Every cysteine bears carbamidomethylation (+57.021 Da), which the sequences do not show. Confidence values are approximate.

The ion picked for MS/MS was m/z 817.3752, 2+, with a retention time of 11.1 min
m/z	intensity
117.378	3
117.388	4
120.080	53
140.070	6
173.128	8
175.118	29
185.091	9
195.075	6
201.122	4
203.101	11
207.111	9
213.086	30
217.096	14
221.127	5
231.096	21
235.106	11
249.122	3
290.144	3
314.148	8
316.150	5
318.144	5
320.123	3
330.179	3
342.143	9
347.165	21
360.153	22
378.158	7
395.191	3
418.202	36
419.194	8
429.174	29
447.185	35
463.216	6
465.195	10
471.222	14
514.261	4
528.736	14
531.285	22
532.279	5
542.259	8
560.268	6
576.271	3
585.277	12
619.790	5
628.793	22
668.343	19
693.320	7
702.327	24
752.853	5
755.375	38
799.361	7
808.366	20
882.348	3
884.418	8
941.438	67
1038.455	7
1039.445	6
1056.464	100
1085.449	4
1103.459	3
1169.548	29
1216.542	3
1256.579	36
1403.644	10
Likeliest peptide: ETFSIDGESHLAGDR (confidence 99%)
Molecular formula: C68H104N20O27; Theoretical neutral mass: 1632.7380 Da; Mass error: -1.3 ppm; Protein's organism: Dictyostelium discoideum; Precursor neutral mass: 1632.736 Da
Matched peaks: {"175.118": "y1", "290.144": "y2", "347.165": "y3", "418.202": "y4", "531.285": "y5", "668.343": "y6", "755.375": "y7", "884.418": "y8", "941.438": "y9", "471.222": "y9^2+", "1056.464": "y10", "528.736": "y10^2+", "1169.548": "y11", "585.277": "y11^2+", "1256.579": "y12", "628.793": "y12^2+", "1403.644": "y13", "702.327": "y13^2+", "752.853": "y14^2+", "231.096": "b2", "465.195": "b4", "1103.459": "b10", "1216.542": "b11", "514.261": "y5-17", "1038.455": "y10-18", "1039.445": "y10-17", "576.271": "y11-18^2+", "619.790": "y12-18^2+", "693.320": "y13-18^2+", "213.086": "b2-18", "360.153": "b3-18", "447.185": "b4-18", "560.268": "b5-18", "1085.449": "b10-18", "203.101": "a2", "808.366": "parent-18^2+", "173.128": "internal-SI-28", "201.122": "internal-SI", "207.111": "internal-FS-28", "217.096": "internal-FS-18", "221.127": "internal-TF-28", "235.106": "internal-FS", "249.122": "internal-TF", "316.150": "internal-SID", "463.216": "internal-FSID", "120.080": "imm F"}

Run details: Species in the dataset: Dictyostelium discoideum and Salmonella enterica subsp. enterica serovar Typhimurium str. 14028S. Conditions of this sample: fraction: gel slice 3. Protease for the digest: trypsin. Fragmentation was carried out by HCD, with Q Exactive as the instrument.